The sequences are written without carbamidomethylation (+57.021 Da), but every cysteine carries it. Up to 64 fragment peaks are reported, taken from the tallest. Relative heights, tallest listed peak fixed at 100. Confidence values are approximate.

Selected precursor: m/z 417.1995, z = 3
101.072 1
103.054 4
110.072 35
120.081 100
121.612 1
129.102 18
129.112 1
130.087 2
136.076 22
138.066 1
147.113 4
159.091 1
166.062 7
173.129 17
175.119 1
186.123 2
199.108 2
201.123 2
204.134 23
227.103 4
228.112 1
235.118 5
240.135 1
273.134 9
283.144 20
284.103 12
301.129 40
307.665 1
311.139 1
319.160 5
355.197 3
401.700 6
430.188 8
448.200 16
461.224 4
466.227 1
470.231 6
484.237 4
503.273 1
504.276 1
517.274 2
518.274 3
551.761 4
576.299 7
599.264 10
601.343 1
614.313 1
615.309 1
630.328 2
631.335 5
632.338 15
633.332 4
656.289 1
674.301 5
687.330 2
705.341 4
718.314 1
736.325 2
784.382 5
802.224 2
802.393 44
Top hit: FYHPEKEDGK
Probability: 99%
Not ruled out: none
Intensity explained: 82%
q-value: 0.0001
Protein match: Complement C3 (C3, P01024)
Protein positions: 1492-1501
Residues the ladder does not order: none
Peaks accounted for:
101.072 1 unknown
103.054 4 unknown
110.072 35 immonium H
120.081 100 immonium F
121.612 1 unknown
129.102 18 y1-H2O
129.112 1 unknown
130.087 2 y1-NH3
136.076 22 immonium Y
138.066 1 unknown
147.113 4 y1
159.091 1 unknown
166.062 7 unknown
173.129 17 unknown
175.119 1 unknown
186.123 2 y2-H2O
199.108 2 int. PE-CO
201.123 2 unknown
204.134 23 y2
227.103 4 int. PE
228.112 1 unknown
235.118 5 int. HP
240.135 1 unknown
273.134 9 int. YH-CO
283.144 20 a2
284.103 12 unknown
301.129 40 int. YH
307.665 1 unknown
311.139 1 b2
319.160 5 y3
355.197 3 int. PEK
401.700 6 b6(2+)
430.188 8 b3-H2O
448.200 16 b3
461.224 4 y8-H2O(2+)
466.227 1 b7(2+)
470.231 6 y8(2+)
484.237 4 int. PEKE
503.273 1 unknown
504.276 1 unknown
517.274 2 unknown
518.274 3 unknown
551.761 4 y9(2+)
576.299 7 y5
599.264 10 int. PEKED
601.343 1 unknown
614.313 1 unknown
615.309 1 unknown
630.328 2 unknown
631.335 5 unknown
632.338 15 unknown
633.332 4 unknown
656.289 1 b5-H2O
674.301 5 b5
687.330 2 y6-H2O
705.341 4 y6
718.314 1 unknown
736.325 2 unknown
784.382 5 b6-H2O
802.224 2 unknown
802.393 44 b6

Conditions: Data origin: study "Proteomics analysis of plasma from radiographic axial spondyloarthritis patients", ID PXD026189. The specimen is from Homo sapiens. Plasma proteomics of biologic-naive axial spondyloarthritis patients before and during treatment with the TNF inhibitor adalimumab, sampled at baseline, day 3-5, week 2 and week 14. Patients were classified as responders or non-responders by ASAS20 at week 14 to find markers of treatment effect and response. The digesting enzyme was trypsin. The experiment used Q Exactive HF as its mass spectrometer.